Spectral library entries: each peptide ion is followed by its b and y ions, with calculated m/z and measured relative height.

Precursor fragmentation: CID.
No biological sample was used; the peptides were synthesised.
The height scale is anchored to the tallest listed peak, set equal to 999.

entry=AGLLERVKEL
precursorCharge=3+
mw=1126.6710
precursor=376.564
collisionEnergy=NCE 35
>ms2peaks
- productMz: 528.824; rel: 999; ion: y9^2
- productMz: 500.314; rel: 589; ion: y8^2
- productMz: 443.771; rel: 420; ion: y7^2
- productMz: 387.229; rel: 110; ion: y6^2
- productMz: 129.066; rel: 40; ion: b2
- productMz: 242.150; rel: 40; ion: b3
- productMz: 322.708; rel: 20; ion: y5^2
- productMz: 434.274; rel: 20; ion: b8^2
- productMz: 498.795; rel: 20; ion: b9^2
- productMz: 355.234; rel: 10; ion: b4
//

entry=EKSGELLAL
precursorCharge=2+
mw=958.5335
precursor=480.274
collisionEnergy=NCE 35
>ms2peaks
- productMz: 414.727; rel: 999; ion: b8^2
- productMz: 203.139; rel: 848; ion: y2
- productMz: 828.446; rel: 547; ion: b8
- productMz: 757.409; rel: 434; ion: b7
- productMz: 702.403; rel: 339; ion: y7
- productMz: 316.223; rel: 283; ion: y3
- productMz: 429.307; rel: 283; ion: y4
- productMz: 415.753; rel: 226; ion: y8^2
- productMz: 644.325; rel: 94; ion: b6
- productMz: 531.241; rel: 57; ion: b5
- productMz: 379.208; rel: 38; ion: b7^2
- productMz: 402.198; rel: 38; ion: b4
- productMz: 615.371; rel: 38; ion: y6
- productMz: 558.350; rel: 19; ion: y5
//

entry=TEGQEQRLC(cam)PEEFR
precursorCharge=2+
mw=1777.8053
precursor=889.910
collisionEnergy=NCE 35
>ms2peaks
- productMz: 774.865; rel: 999; ion: y12^2
- productMz: 1457.633; rel: 280; ion: b12
- productMz: 617.803; rel: 270; ion: y9^2
- productMz: 322.187; rel: 190; ion: y2
- productMz: 677.325; rel: 170; ion: y5
- productMz: 1328.590; rel: 140; ion: b11
- productMz: 1102.495; rel: 130; ion: b9
- productMz: 837.356; rel: 120; ion: y6
- productMz: 950.440; rel: 120; ion: y7
- productMz: 451.230; rel: 80; ion: y3
- productMz: 829.380; rel: 60; ion: b7
- productMz: 1604.701; rel: 50; ion: b13
- productMz: 942.464; rel: 40; ion: b8
- productMz: 600.277; rel: 20; ion: b10^2
- productMz: 746.354; rel: 20; ion: y11^2
- productMz: 839.386; rel: 20; ion: y13^2
- productMz: 416.178; rel: 10; ion: b4
- productMz: 553.774; rel: 10; ion: y8^2
- productMz: 682.325; rel: 10; ion: y10^2
- productMz: 729.320; rel: 10; ion: b12^2
- productMz: 1199.547; rel: 10; ion: b10
//

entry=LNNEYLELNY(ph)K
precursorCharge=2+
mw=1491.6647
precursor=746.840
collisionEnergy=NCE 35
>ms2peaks
- productMz: 859.396; rel: 999; ion: y6
- productMz: 617.269; rel: 959; ion: y4
- productMz: 1022.459; rel: 869; ion: y7
- productMz: 504.185; rel: 509; ion: y3
- productMz: 1265.545; rel: 380; ion: y9
- productMz: 634.283; rel: 210; ion: b5
- productMz: 390.142; rel: 200; ion: y2
- productMz: 471.220; rel: 190; ion: b4
- productMz: 690.298; rel: 190; ion: y10^2
- productMz: 633.276; rel: 180; ion: y9^2
- productMz: 876.410; rel: 170; ion: b7
- productMz: 1346.566; rel: 160; ion: b10
- productMz: 1151.502; rel: 150; ion: y8
- productMz: 989.494; rel: 120; ion: b8
- productMz: 228.134; rel: 60; ion: b2
- productMz: 342.177; rel: 60; ion: b3
- productMz: 1103.537; rel: 60; ion: b9
- productMz: 430.202; rel: 20; ion: y6^2
- productMz: 511.733; rel: 20; ion: y7^2
- productMz: 576.255; rel: 20; ion: y8^2
- productMz: 1379.588; rel: 20; ion: y10
//

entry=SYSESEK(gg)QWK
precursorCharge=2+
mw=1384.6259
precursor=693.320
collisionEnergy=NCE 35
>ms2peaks
- productMz: 568.273; rel: 999; ion: y8^2
- productMz: 919.463; rel: 519; ion: y6
- productMz: 1135.538; rel: 320; ion: y8
- productMz: 703.389; rel: 230; ion: y4
- productMz: 832.431; rel: 190; ion: y5
- productMz: 1048.506; rel: 190; ion: y7
- productMz: 1239.528; rel: 190; ion: b9
- productMz: 333.192; rel: 170; ion: y2
- productMz: 461.251; rel: 170; ion: y3
- productMz: 925.390; rel: 140; ion: b7
- productMz: 1053.448; rel: 140; ion: b8
- productMz: 251.103; rel: 90; ion: b2
- productMz: 649.804; rel: 80; ion: y9^2
- productMz: 338.135; rel: 70; ion: b3
- productMz: 460.235; rel: 70; ion: y6^2
- productMz: 467.177; rel: 40; ion: b4
- productMz: 620.267; rel: 30; ion: b9^2
- productMz: 416.719; rel: 10; ion: y5^2
- productMz: 524.757; rel: 10; ion: y7^2
- productMz: 554.209; rel: 10; ion: b5
//

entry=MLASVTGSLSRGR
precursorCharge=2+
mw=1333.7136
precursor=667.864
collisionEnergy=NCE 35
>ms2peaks
- productMz: 502.269; rel: 999; ion: b5
- productMz: 545.802; rel: 418; ion: y11^2
- productMz: 833.459; rel: 345; ion: y8
- productMz: 510.283; rel: 309; ion: y10^2
- productMz: 602.344; rel: 254; ion: y12^2
- productMz: 245.132; rel: 218; ion: b2
- productMz: 316.169; rel: 218; ion: b3
- productMz: 732.411; rel: 218; ion: y7
- productMz: 603.317; rel: 182; ion: b6
- productMz: 466.767; rel: 164; ion: y9^2
- productMz: 1160.609; rel: 164; ion: b12
- productMz: 1103.588; rel: 127; ion: b11
- productMz: 232.140; rel: 109; ion: y2
- productMz: 403.201; rel: 109; ion: b4
- productMz: 588.358; rel: 109; ion: y5
- productMz: 1090.596; rel: 109; ion: y11
- productMz: 417.233; rel: 91; ion: y8^2
- productMz: 475.274; rel: 91; ion: y4
- productMz: 932.527; rel: 91; ion: y9
- productMz: 1019.559; rel: 91; ion: y10
- productMz: 660.339; rel: 73; ion: b7
- productMz: 366.709; rel: 54; ion: y7^2
- productMz: 552.298; rel: 54; ion: b11^2
- productMz: 580.808; rel: 54; ion: b12^2
- productMz: 338.198; rel: 36; ion: y6^2
- productMz: 388.242; rel: 36; ion: y3
- productMz: 675.390; rel: 36; ion: y6
//

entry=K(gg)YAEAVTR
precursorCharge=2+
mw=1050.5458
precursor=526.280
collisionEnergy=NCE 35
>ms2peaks
- productMz: 646.352; rel: 999; ion: y6
- productMz: 575.315; rel: 280; ion: y5
- productMz: 406.208; rel: 270; ion: b2
- productMz: 477.246; rel: 230; ion: b3
- productMz: 446.272; rel: 210; ion: y4
- productMz: 776.394; rel: 140; ion: b6
- productMz: 276.167; rel: 130; ion: y2
- productMz: 809.415; rel: 130; ion: y7
- productMz: 375.235; rel: 100; ion: y3
- productMz: 606.288; rel: 80; ion: b4
- productMz: 677.325; rel: 80; ion: b5
- productMz: 175.119; rel: 20; ion: y1
- productMz: 388.701; rel: 20; ion: b6^2
- productMz: 877.441; rel: 20; ion: b7
//

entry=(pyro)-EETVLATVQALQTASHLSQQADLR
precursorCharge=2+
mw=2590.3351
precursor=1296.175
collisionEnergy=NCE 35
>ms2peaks
- productMz: 1154.591; rel: 999; ion: y10
- productMz: 1326.676; rel: 849; ion: y12
- productMz: 1024.531; rel: 839; ion: b10
- productMz: 817.416; rel: 749; ion: y7
- productMz: 1067.559; rel: 699; ion: y9
- productMz: 1454.735; rel: 659; ion: y13
- productMz: 1225.628; rel: 649; ion: y11
- productMz: 930.500; rel: 539; ion: y8
- productMz: 1567.819; rel: 539; ion: y14
- productMz: 1638.856; rel: 509; ion: y15
- productMz: 554.282; rel: 480; ion: b5
- productMz: 1766.914; rel: 480; ion: y16
- productMz: 441.198; rel: 440; ion: b4
- productMz: 1437.758; rel: 360; ion: b14
- productMz: 1019.537; rel: 310; ion: y19^2
- productMz: 1774.933; rel: 290; ion: b17
- productMz: 984.019; rel: 280; ion: y18^2
- productMz: 1076.079; rel: 280; ion: y20^2
- productMz: 931.486; rel: 260; ion: b18^2
- productMz: 625.319; rel: 240; ion: b6
- productMz: 1865.983; rel: 160; ion: y17
- productMz: 1137.615; rel: 150; ion: b11
- productMz: 933.495; rel: 140; ion: y17^2
- productMz: 1176.138; rel: 140; ion: y22^2
- productMz: 1967.031; rel: 140; ion: y18
- productMz: 726.367; rel: 120; ion: b7
- productMz: 602.326; rel: 110; ion: y5
- productMz: 883.961; rel: 110; ion: y16^2
- productMz: 730.384; rel: 100; ion: y6
- productMz: 1661.849; rel: 100; ion: b16
- productMz: 819.932; rel: 90; ion: y15^2
- productMz: 1366.721; rel: 90; ion: b13
- productMz: 1125.614; rel: 80; ion: y21^2
- productMz: 1861.965; rel: 80; ion: b18
- productMz: 1990.024; rel: 80; ion: b19
- productMz: 727.871; rel: 60; ion: y13^2
- productMz: 825.435; rel: 60; ion: b8
- productMz: 1265.674; rel: 50; ion: b12
- productMz: 474.267; rel: 40; ion: y4
- productMz: 1209.119; rel: 40; ion: b23^2
- productMz: 403.230; rel: 30; ion: y3
- productMz: 784.413; rel: 30; ion: y14^2
- productMz: 1152.577; rel: 30; ion: b22^2
- productMz: 953.494; rel: 20; ion: b9
- productMz: 1059.545; rel: 20; ion: b20^2
- productMz: 1095.063; rel: 20; ion: b21^2
- productMz: 1240.659; rel: 20; ion: y23^2
- productMz: 663.842; rel: 10; ion: y12^2
- productMz: 995.516; rel: 10; ion: b19^2
- productMz: 1524.790; rel: 10; ion: b15
//

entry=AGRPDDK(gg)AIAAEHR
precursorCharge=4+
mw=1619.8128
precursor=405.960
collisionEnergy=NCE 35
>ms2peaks
- productMz: 517.266; rel: 999; ion: y13^3
- productMz: 384.212; rel: 949; ion: y7^2
- productMz: 337.189; rel: 899; ion: y8^3
- productMz: 375.532; rel: 789; ion: y9^3
- productMz: 497.247; rel: 749; ion: b5
- productMz: 498.259; rel: 529; ion: y12^3
- productMz: 348.693; rel: 460; ion: y6^2
- productMz: 583.295; rel: 460; ion: y5
- productMz: 512.258; rel: 450; ion: y4
- productMz: 292.151; rel: 340; ion: y5^2
- productMz: 427.709; rel: 330; ion: b7^2
- productMz: 312.178; rel: 290; ion: y2
- productMz: 441.220; rel: 270; ion: y3
- productMz: 463.228; rel: 260; ion: b8^2
- productMz: 612.274; rel: 220; ion: b6
- productMz: 446.225; rel: 200; ion: y11^3
- productMz: 256.632; rel: 190; ion: y4^2
- productMz: 156.593; rel: 160; ion: y2^2
- productMz: 285.167; rel: 160; ion: b3
- productMz: 519.770; rel: 160; ion: b9^2
- productMz: 555.289; rel: 140; ion: b10^2
- productMz: 590.807; rel: 100; ion: b11^2
- productMz: 370.528; rel: 80; ion: b10^3
- productMz: 175.119; rel: 60; ion: y1
- productMz: 394.207; rel: 60; ion: b11^3
- productMz: 505.281; rel: 60; ion: y8^2
- productMz: 306.640; rel: 40; ion: b6^2
- productMz: 482.908; rel: 40; ion: b13^3
- productMz: 562.794; rel: 40; ion: y9^2
- productMz: 696.379; rel: 40; ion: y6
- productMz: 221.114; rel: 30; ion: y3^2
- productMz: 249.127; rel: 30; ion: b5^2
- productMz: 620.307; rel: 30; ion: y10^2
- productMz: 655.328; rel: 30; ion: b12^2
- productMz: 129.066; rel: 20; ion: b2
- productMz: 346.849; rel: 20; ion: b9^3
- productMz: 668.834; rel: 20; ion: y11^2
- productMz: 143.087; rel: 10; ion: b3^2
- productMz: 309.154; rel: 10; ion: b8^3
- productMz: 413.874; rel: 10; ion: y10^3
- productMz: 767.416; rel: 10; ion: y7
- productMz: 854.411; rel: 10; ion: b7
//

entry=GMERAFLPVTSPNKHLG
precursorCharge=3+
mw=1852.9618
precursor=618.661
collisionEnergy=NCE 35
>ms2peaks
- productMz: 581.833; rel: 999; ion: y11^2
- productMz: 568.320; rel: 619; ion: y5
- productMz: 805.403; rel: 492; ion: b7
- productMz: 833.430; rel: 295; ion: b15^2
- productMz: 665.373; rel: 267; ion: y6
- productMz: 768.936; rel: 267; ion: y14^2
- productMz: 853.453; rel: 267; ion: y8
- productMz: 525.291; rel: 225; ion: y10^2
- productMz: 451.731; rel: 197; ion: b8^2
- productMz: 752.405; rel: 155; ion: y7
- productMz: 427.230; rel: 113; ion: y8^2
- productMz: 501.265; rel: 113; ion: b9^2
- productMz: 1001.524; rel: 113; ion: b9
- productMz: 551.789; rel: 98; ion: b10^2
- productMz: 595.305; rel: 98; ion: b11^2
- productMz: 692.318; rel: 98; ion: b6
- productMz: 333.190; rel: 84; ion: y6^2
- productMz: 454.277; rel: 84; ion: y4
- productMz: 474.213; rel: 70; ion: b4
- productMz: 326.182; rel: 56; ion: y3
- productMz: 545.250; rel: 56; ion: b5
- productMz: 1049.574; rel: 56; ion: y10
- productMz: 376.706; rel: 42; ion: y7^2
- productMz: 690.885; rel: 42; ion: y13^2
- productMz: 764.901; rel: 42; ion: b14^2
- productMz: 952.521; rel: 42; ion: y9
- productMz: 189.069; rel: 28; ion: b2
- productMz: 403.205; rel: 28; ion: b7^2
- productMz: 655.367; rel: 28; ion: y12^2
- productMz: 1102.571; rel: 28; ion: b10
- productMz: 1189.603; rel: 28; ion: b11
- productMz: 346.663; rel: 14; ion: b6^2
- productMz: 476.764; rel: 14; ion: y9^2
- productMz: 643.832; rel: 14; ion: b12^2
//

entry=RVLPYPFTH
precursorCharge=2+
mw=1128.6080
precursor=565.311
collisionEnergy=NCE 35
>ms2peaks
- productMz: 629.377; rel: 999; ion: b5
- productMz: 974.546; rel: 999; ion: b8
- productMz: 873.498; rel: 559; ion: b7
- productMz: 501.246; rel: 519; ion: y4
- productMz: 874.446; rel: 280; ion: y7
- productMz: 257.124; rel: 250; ion: y2
- productMz: 369.261; rel: 250; ion: b3
- productMz: 761.362; rel: 210; ion: y6
- productMz: 487.777; rel: 100; ion: b8^2
- productMz: 363.719; rel: 80; ion: b6^2
- productMz: 404.193; rel: 50; ion: y3
- productMz: 466.314; rel: 50; ion: b4
- productMz: 726.430; rel: 50; ion: b6
- productMz: 973.514; rel: 40; ion: y8
- productMz: 256.177; rel: 30; ion: b2
- productMz: 437.727; rel: 30; ion: y7^2
- productMz: 664.309; rel: 30; ion: y5
//

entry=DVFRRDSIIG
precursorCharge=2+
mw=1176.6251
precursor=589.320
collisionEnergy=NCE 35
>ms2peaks
- productMz: 531.806; rel: 999; ion: y9^2
- productMz: 395.204; rel: 380; ion: b6^2
- productMz: 551.804; rel: 210; ion: b9^2
- productMz: 495.262; rel: 120; ion: b8^2
- productMz: 337.690; rel: 110; ion: b5^2
- productMz: 438.720; rel: 70; ion: b7^2
- productMz: 482.272; rel: 50; ion: y8^2
- productMz: 660.367; rel: 30; ion: y6
- productMz: 189.123; rel: 20; ion: y2
- productMz: 408.738; rel: 20; ion: y7^2
- productMz: 518.272; rel: 20; ion: b4
//